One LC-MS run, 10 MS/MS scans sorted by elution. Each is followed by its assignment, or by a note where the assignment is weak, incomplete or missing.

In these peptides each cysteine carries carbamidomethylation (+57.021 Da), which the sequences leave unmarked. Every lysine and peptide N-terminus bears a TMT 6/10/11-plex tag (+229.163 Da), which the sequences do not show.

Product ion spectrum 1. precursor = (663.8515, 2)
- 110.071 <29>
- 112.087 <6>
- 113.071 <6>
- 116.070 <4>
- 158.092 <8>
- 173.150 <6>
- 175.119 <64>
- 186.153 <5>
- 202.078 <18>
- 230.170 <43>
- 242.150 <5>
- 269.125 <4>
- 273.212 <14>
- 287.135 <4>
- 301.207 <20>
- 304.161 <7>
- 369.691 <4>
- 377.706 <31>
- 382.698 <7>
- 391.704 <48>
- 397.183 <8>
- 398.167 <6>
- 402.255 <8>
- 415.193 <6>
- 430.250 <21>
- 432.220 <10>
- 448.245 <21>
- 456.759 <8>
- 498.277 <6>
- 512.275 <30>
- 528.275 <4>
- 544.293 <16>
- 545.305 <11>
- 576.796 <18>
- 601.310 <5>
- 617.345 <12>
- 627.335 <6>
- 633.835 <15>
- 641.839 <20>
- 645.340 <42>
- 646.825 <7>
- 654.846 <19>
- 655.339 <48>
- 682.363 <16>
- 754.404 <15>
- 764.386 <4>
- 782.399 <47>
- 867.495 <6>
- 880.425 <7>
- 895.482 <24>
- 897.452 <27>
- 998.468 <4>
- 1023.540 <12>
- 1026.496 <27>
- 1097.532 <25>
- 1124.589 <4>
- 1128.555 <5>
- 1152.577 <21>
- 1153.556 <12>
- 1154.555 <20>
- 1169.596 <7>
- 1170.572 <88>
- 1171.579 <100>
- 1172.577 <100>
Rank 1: AENTHLQER [high, 99%]
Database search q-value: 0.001
Peak labels: [(110.071, "H immonium"), (112.087, "R-NH3 immonium"), (158.092, "y1-NH3"), (175.119, "y1"), (230.170, "tag ion"), (242.150, "internal LQ"), (273.212, "a1"), (287.135, "y2-NH3"), (301.207, "b1"), (304.161, "y2"), (382.698, "b5-H2O²⁺"), (391.704, "b5²⁺"), (402.255, "a2"), (415.193, "y3-NH3"), (430.250, "b2"), (432.220, "y3"), (448.245, "b6²⁺"), (512.275, "b7²⁺"), (528.275, "y4-NH3"), (544.293, "b3"), (545.305, "y4"), (576.796, "b8²⁺"), (617.345, "a4"), (627.335, "b4-H2O"), (645.340, "b4"), (654.846, "prec-H2O²⁺"), (655.339, "prec-NH3²⁺"), (682.363, "y5"), (754.404, "a5"), (764.386, "b5-H2O"), (782.399, "b5"), (880.425, "y7-NH3"), (895.482, "b6"), (897.452, "y7"), (1023.540, "b7"), (1026.496, "y8"), (1124.589, "a8"), (1152.577, "b8")]

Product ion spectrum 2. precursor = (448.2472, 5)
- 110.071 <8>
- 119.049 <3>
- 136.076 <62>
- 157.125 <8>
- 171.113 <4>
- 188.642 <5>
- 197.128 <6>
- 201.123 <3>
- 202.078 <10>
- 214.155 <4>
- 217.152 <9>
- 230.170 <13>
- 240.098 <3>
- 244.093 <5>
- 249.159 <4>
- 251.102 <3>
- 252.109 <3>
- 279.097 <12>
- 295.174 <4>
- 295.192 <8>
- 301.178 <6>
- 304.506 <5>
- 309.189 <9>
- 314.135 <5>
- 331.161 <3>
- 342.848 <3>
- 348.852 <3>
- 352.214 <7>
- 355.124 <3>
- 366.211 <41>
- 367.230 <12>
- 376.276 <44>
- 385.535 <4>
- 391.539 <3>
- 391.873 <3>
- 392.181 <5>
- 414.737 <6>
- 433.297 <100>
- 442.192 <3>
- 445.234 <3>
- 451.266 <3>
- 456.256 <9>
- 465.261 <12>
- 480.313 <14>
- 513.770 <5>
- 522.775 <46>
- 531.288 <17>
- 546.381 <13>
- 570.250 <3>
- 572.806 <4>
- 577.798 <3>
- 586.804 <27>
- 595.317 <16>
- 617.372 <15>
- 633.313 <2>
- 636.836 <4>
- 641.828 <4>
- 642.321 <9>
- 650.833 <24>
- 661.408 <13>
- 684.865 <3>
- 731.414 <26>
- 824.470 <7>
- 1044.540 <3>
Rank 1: HIHNPTDQQIYDLGK [low, 50%]; else HLHNPTDQQIYDLGK [low, 50%]
Mass alone cannot separate the I and L versions.
Peak labels (top candidate): [(110.071, "H immonium"), (136.076, "Y immonium"), (171.113, "internal LG"), (188.642, "y1²⁺"), (217.152, "y2²⁺"), (230.170, "tag ion"), (244.093, "internal DQ"), (251.102, "internal YD-CO"), (252.109, "internal HN"), (279.097, "internal YD"), (309.189, "b3²⁺"), (314.135, "internal PTD"), (348.852, "b7³⁺"), (366.211, "b4²⁺"), (367.230, "b1"), (376.276, "y1"), (391.539, "b8³⁺"), (391.873, "b8³⁺ M+1"), (392.181, "internal IYD"), (414.737, "b5²⁺"), (433.297, "y2"), (442.192, "internal PTDQ"), (456.256, "b6-H2O²⁺"), (465.261, "b6²⁺"), (480.313, "b2"), (513.770, "b7-H2O²⁺"), (522.775, "b7²⁺"), (546.381, "y3"), (570.250, "internal PTDQQ"), (577.798, "b8-H2O²⁺"), (586.804, "b8²⁺"), (617.372, "b3"), (641.828, "b9-H2O²⁺"), (642.321, "b9-NH3²⁺"), (650.833, "b9²⁺"), (661.408, "y4"), (731.414, "b4"), (824.470, "y5"), (1044.540, "b7")]

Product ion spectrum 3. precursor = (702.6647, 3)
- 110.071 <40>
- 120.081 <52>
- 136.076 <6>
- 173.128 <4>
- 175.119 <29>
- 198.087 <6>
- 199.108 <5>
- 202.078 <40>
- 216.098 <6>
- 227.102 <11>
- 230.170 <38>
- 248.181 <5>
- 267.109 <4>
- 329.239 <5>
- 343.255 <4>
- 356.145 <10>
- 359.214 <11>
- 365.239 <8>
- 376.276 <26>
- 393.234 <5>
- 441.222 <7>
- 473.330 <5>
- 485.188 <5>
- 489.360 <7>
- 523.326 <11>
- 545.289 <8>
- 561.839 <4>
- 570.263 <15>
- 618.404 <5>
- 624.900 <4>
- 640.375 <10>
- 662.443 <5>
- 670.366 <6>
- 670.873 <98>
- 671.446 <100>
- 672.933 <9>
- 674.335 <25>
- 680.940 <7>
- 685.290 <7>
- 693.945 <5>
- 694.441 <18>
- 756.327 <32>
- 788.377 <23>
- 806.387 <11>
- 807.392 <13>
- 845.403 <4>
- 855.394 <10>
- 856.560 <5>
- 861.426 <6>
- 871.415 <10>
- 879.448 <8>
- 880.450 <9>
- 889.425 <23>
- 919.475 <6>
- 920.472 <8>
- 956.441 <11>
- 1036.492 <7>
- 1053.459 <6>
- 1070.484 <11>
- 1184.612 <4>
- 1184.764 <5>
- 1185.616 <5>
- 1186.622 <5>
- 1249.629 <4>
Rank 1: EWENTFNTVADEHER [high, 99%]
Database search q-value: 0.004
Peak labels: [(110.071, "H immonium"), (120.081, "F immonium"), (175.119, "y1"), (230.170, "tag ion"), (359.214, "b1"), (441.222, "y3"), (545.289, "b2"), (570.263, "y4"), (674.335, "b3"), (685.290, "y5"), (756.327, "y6"), (788.377, "b4"), (855.394, "y7"), (861.426, "a5"), (871.415, "b5-H2O"), (889.425, "b5"), (956.441, "y8"), (1036.492, "b6"), (1053.459, "y9-NH3"), (1070.484, "y9")]

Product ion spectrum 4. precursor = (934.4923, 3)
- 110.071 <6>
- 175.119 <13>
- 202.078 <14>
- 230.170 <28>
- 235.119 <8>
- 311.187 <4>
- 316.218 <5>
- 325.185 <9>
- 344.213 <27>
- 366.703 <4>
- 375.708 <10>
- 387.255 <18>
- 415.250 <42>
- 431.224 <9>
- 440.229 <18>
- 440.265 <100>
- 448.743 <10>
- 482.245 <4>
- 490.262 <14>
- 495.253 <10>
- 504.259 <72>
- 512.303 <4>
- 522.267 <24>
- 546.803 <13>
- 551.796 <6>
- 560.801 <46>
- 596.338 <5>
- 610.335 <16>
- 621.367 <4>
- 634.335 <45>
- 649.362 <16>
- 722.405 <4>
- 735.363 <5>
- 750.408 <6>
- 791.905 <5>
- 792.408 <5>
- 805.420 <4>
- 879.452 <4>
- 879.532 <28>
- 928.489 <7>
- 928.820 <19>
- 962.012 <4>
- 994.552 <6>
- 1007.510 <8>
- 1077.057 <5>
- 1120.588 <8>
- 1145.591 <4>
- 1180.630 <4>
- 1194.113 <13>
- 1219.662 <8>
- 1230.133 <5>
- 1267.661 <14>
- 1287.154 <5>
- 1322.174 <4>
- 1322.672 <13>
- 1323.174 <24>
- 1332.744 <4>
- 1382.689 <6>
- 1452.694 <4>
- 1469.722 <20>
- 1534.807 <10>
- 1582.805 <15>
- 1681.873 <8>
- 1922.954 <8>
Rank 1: NAPHTEQLVISDSWDKPYSR [high, 99%]
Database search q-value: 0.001
Peak labels: [(110.071, "H immonium"), (175.119, "y1"), (230.170, "tag ion"), (235.119, "internal PH"), (316.218, "a1"), (325.185, "b4²⁺"), (344.213, "b1"), (366.703, "b5-H2O²⁺"), (375.708, "b5²⁺"), (387.255, "a2"), (415.250, "b2"), (431.224, "b6-H2O²⁺"), (440.229, "b6²⁺"), (440.265, "y5²⁺"), (495.253, "b7-H2O²⁺"), (504.259, "b7²⁺"), (512.303, "b3"), (522.267, "y4"), (551.796, "b8-H2O²⁺"), (560.801, "b8²⁺"), (610.335, "b9²⁺"), (621.367, "a4"), (634.335, "y8²⁺"), (649.362, "b4"), (735.363, "y10²⁺"), (750.408, "b5"), (791.905, "y11²⁺"), (792.408, "y11²⁺ M+1"), (879.452, "b6"), (879.532, "y5"), (928.489, "prec-H2O³⁺"), (928.820, "prec-NH3³⁺"), (962.012, "y14²⁺"), (994.552, "y6"), (1007.510, "b7"), (1077.057, "y16²⁺"), (1120.588, "b8"), (1145.591, "y17²⁺"), (1180.630, "y7"), (1194.113, "y18²⁺"), (1219.662, "b9"), (1267.661, "y8"), (1332.744, "b10"), (1382.689, "y9"), (1452.694, "y10-NH3"), (1469.722, "y10"), (1534.807, "b12"), (1582.805, "y11"), (1681.873, "y12"), (1922.954, "b15")]

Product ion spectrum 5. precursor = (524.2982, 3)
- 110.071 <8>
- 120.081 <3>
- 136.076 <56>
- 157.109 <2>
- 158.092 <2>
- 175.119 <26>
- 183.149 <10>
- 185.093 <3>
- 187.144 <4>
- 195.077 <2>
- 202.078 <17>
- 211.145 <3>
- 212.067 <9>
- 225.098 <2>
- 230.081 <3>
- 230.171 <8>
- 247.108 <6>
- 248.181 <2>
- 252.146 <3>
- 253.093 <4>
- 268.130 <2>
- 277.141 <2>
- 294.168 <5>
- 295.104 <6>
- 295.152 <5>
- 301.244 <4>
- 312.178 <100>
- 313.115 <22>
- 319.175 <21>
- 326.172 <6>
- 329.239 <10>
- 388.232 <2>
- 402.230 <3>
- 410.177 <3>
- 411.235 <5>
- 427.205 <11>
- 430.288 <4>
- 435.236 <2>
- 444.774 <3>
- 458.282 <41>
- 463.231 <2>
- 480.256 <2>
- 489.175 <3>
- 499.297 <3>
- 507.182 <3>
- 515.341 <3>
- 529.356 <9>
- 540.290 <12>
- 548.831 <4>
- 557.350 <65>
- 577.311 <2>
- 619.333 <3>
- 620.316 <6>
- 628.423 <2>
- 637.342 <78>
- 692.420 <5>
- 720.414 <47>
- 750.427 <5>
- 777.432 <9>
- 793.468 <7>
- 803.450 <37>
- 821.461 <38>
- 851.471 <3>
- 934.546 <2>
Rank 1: VEVYTIPLDHR [high, 99%]
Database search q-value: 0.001
Peak labels: [(110.071, "H immonium"), (136.076, "Y immonium"), (157.109, "y1-H2O"), (158.092, "y1-NH3"), (175.119, "y1"), (183.149, "internal IP-CO"), (211.145, "internal IP"), (225.098, "internal DH-CO"), (230.171, "tag ion"), (253.093, "internal DH"), (294.168, "y2-H2O"), (295.152, "y2-NH3"), (301.244, "a1"), (312.178, "y2"), (319.175, "y5²⁺"), (326.172, "internal PLD"), (329.239, "b1"), (410.177, "y3-NH3"), (427.205, "y3"), (430.288, "a2"), (458.282, "b2"), (463.231, "internal PLDH"), (529.356, "a3"), (540.290, "y4"), (557.350, "b3"), (619.333, "y5-H2O"), (620.316, "y5-NH3"), (637.342, "y5"), (692.420, "a4"), (720.414, "b4"), (750.427, "y6"), (793.468, "a5"), (803.450, "b5-H2O"), (821.461, "b5"), (851.471, "y7"), (934.546, "b6")]

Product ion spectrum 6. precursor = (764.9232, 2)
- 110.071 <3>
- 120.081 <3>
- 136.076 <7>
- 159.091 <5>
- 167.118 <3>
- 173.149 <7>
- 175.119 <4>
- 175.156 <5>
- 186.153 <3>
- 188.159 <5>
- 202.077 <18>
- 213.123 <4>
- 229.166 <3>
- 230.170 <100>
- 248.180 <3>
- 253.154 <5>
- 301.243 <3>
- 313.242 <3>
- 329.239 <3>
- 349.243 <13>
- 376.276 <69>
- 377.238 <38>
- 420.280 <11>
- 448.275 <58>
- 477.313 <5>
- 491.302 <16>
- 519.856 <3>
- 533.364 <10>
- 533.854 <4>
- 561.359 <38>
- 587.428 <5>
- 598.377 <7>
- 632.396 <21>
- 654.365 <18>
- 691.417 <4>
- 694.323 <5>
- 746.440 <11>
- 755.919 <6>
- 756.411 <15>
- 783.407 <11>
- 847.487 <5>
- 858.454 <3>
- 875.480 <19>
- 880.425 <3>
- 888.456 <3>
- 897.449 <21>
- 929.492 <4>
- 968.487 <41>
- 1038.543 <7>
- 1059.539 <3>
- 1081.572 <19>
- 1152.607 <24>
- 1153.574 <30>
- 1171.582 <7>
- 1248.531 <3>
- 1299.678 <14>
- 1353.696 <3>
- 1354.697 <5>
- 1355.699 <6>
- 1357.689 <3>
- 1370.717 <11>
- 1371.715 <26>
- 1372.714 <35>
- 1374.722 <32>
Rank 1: FAIANEYDK [high, 99%]
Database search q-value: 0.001
Peak labels: [(120.081, "F immonium"), (136.076, "Y immonium"), (230.170, "tag ion"), (349.243, "a1"), (376.276, "y1"), (377.238, "b1"), (420.280, "a2"), (448.275, "b2"), (491.302, "y2"), (533.364, "a3"), (561.359, "b3"), (632.396, "b4"), (654.365, "y3"), (746.440, "b5"), (755.919, "prec-H2O²⁺"), (756.411, "prec-NH3²⁺"), (783.407, "y4"), (847.487, "a6"), (858.454, "b6-NH3"), (875.480, "b6"), (880.425, "y5-NH3"), (897.449, "y5"), (968.487, "y6"), (1038.543, "b7"), (1081.572, "y7"), (1152.607, "y8"), (1153.574, "b8")]

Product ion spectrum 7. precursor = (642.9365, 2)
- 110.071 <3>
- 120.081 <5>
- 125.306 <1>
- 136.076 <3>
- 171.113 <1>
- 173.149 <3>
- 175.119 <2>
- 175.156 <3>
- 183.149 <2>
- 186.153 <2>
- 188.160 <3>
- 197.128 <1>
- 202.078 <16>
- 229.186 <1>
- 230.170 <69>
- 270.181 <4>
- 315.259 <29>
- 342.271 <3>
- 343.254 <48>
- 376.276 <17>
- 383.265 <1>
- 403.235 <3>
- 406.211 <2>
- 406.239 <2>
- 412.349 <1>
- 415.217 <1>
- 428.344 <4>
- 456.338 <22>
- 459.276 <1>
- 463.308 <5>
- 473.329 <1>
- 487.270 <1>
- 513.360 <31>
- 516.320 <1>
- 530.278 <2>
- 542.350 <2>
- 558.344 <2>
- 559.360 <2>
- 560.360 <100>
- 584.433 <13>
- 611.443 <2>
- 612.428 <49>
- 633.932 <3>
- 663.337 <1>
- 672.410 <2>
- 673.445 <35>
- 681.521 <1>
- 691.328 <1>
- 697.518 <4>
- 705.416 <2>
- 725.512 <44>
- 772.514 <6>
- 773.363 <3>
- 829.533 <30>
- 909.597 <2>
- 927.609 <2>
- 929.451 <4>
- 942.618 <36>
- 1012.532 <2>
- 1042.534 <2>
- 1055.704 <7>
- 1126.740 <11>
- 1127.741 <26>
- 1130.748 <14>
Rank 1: ILGVLPSK [high, 99%]
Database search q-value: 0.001
Peak labels: [(171.113, "internal LG"), (230.170, "tag ion"), (270.181, "internal LGV"), (315.259, "a1"), (343.254, "b1"), (376.276, "y1"), (383.265, "internal LGVL"), (428.344, "a2"), (456.338, "b2"), (463.308, "y2"), (513.360, "b3"), (542.350, "y3-H2O"), (560.360, "y3"), (584.433, "a4"), (612.428, "b4"), (633.932, "prec-H2O²⁺"), (673.445, "y4"), (697.518, "a5"), (725.512, "b5"), (772.514, "y5"), (829.533, "y6"), (909.597, "b7"), (942.618, "y7")]

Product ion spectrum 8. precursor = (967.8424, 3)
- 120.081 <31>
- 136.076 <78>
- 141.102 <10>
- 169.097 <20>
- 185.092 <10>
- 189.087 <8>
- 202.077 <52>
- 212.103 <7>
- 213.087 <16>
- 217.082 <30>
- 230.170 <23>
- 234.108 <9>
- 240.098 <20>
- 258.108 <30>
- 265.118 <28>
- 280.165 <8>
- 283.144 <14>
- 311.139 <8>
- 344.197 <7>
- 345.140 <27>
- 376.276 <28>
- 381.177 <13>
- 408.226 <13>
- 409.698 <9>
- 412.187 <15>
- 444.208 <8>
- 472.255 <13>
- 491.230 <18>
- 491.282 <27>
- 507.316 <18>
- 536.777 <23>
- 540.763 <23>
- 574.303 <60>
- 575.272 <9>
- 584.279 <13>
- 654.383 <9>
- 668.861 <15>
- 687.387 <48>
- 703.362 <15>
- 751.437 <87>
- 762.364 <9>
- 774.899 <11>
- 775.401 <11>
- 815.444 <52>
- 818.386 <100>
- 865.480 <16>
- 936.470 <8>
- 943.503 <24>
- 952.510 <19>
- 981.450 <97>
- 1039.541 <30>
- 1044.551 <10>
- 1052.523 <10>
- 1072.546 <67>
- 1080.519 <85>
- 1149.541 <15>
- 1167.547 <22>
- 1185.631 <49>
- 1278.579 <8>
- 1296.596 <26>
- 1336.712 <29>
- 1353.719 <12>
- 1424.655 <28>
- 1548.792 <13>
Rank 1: QTDIQQELPAPDP[+15.9949]SLASNPFMK [high, 99%]
Peak labels: [(120.081, "F immonium"), (230.170, "tag ion"), (376.276, "y1"), (381.177, "internal PAPD"), (507.316, "y2"), (574.303, "b3"), (654.383, "y3"), (668.861, "y10²⁺"), (687.387, "b4"), (751.437, "y4"), (774.899, "y12²⁺"), (775.401, "y12²⁺ M+1"), (815.444, "b5"), (865.480, "y5"), (943.503, "b6"), (952.510, "y6"), (1044.551, "a7"), (1072.546, "b7"), (1185.631, "b8"), (1336.712, "y10"), (1353.719, "b10"), (1548.792, "y12")]

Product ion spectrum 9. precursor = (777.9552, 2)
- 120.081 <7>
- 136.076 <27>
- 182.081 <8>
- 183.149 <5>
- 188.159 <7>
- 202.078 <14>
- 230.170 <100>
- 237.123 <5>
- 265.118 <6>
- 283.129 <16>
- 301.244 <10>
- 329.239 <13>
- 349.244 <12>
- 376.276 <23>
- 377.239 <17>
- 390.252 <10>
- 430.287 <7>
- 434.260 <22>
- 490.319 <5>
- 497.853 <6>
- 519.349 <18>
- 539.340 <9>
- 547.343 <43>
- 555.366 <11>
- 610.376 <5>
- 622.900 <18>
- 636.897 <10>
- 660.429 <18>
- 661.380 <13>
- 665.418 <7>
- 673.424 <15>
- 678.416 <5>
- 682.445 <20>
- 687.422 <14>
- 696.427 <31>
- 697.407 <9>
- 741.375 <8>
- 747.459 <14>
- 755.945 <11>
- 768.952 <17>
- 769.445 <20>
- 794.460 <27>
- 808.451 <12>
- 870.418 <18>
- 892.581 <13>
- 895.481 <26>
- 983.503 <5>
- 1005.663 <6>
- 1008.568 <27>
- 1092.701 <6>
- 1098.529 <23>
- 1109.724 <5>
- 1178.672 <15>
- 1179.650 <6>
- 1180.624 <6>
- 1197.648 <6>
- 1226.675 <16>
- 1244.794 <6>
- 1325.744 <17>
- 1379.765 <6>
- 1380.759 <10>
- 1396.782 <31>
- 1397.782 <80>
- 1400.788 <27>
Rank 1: FGILSFNGNK [high, 99%]
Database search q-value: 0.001
Peak labels: [(120.081, "F immonium"), (230.170, "tag ion"), (349.244, "a1"), (376.276, "y1"), (377.239, "b1"), (434.260, "b2"), (490.319, "y2"), (519.349, "a3"), (547.343, "b3"), (660.429, "b4"), (661.380, "y4"), (747.459, "b5"), (768.952, "prec-H2O²⁺"), (769.445, "prec-NH3²⁺"), (808.451, "y5"), (895.481, "y6"), (1008.568, "b7"), (1178.672, "y9")]

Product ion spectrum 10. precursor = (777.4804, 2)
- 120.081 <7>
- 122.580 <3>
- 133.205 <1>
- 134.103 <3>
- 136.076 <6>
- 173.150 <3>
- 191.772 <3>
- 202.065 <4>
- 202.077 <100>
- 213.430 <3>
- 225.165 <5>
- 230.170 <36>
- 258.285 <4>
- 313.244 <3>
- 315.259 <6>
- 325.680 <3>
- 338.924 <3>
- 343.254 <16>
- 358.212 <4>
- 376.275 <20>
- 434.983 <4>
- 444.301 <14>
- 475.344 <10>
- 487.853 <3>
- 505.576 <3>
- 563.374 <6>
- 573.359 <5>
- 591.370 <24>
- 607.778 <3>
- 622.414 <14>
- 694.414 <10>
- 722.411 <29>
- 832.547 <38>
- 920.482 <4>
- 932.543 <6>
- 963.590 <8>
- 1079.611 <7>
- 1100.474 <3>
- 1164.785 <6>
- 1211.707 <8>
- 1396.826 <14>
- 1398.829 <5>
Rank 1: LTFMPIFVK [high, 99%]
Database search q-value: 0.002
Peak labels: [(120.081, "F immonium"), (230.170, "tag ion"), (315.259, "a1"), (343.254, "b1"), (358.212, "internal PIF"), (376.275, "y1"), (444.301, "b2"), (475.344, "y2"), (563.374, "a3"), (573.359, "b3-H2O"), (591.370, "b3"), (622.414, "y3"), (694.414, "a4"), (722.411, "b4"), (832.547, "y5"), (932.543, "b6"), (963.590, "y6"), (1079.611, "b7"), (1211.707, "y8")]

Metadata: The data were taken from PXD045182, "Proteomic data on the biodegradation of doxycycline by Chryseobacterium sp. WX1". Sample: Chryseobacterium sp. P567. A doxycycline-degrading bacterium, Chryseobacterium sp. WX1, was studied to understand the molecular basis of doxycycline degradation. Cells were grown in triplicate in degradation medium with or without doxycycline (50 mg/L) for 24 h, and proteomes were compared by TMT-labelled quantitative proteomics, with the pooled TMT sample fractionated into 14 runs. Sample conditions: strain: WX1; material: cells; time: 24 h; medium: doxycycline degradation medium. Digest: trypsin. The measurements used Orbitrap Exploris 480 as the mass spectrometer and HCD for fragmentation.